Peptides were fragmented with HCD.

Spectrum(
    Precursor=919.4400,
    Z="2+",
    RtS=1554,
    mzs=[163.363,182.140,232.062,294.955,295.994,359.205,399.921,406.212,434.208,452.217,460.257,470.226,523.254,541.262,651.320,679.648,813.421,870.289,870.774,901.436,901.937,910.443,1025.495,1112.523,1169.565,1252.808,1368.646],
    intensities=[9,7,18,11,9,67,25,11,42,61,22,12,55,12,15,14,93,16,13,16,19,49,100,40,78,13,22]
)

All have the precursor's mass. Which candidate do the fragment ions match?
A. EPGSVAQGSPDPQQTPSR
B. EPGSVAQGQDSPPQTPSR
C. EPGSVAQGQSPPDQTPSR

Answer: A, EPGSVAQGSPDPQQTPSR.

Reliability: 0.99
Fragment matches: 359.205 [y3], 460.257 [y4], 813.421 [y7], 1025.495 [y9], 1112.523 [y10], 1169.565 [y11], 1368.646 [y13], 470.226 [b5], 541.262 [b6], 910.443 [b10], 452.217 [b5-H2O], 523.254 [b6-H2O], 651.320 [b7-H2O]